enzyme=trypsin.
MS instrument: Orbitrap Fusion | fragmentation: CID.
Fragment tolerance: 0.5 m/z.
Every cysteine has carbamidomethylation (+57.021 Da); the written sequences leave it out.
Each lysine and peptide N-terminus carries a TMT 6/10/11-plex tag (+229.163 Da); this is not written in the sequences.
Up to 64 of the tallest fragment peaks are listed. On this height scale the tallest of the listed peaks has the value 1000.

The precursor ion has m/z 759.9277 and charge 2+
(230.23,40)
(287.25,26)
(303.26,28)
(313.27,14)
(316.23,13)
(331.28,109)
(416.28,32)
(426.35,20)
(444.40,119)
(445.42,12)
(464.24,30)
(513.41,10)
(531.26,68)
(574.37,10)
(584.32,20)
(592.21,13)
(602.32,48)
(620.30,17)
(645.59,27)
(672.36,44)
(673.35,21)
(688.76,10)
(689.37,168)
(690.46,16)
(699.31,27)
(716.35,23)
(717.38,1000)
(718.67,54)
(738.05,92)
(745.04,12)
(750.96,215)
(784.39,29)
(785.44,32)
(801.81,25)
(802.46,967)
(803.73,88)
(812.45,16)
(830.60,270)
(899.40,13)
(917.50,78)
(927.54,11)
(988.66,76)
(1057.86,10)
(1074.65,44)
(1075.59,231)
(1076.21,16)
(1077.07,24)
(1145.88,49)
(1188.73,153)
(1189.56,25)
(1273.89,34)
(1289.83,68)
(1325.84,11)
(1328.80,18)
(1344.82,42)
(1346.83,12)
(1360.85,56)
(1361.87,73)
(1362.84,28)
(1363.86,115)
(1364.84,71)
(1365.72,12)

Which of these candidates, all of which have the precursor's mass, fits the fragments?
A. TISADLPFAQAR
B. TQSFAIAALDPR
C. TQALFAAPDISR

The answer is TISADLPFAQAR, option A. Matched b and y fragment ions: 18 for A, 4 for B and 4 for C.

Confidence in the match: very high
Fragment assignments: y6 689.37; y7 802.46; y8 917.50; y9 988.66; y10 1075.59; y11 1188.73; b1 331.28; b2 444.40; b3 531.26; b4 602.32; b5 717.38; b6 830.60; b7 927.54; b8 1074.65; b9 1145.88; b10 1273.89; b11 1344.82; y6-NH3 672.36; y7-H2O 784.39; y7-NH3 785.44; b2-H2O 426.35; b5-H2O 699.31; a1 303.26; a2 416.28; precursor-H2O^2+ 750.96; y6-NH3 isotope 673.35; y6 isotope 690.46; y11 isotope 1189.56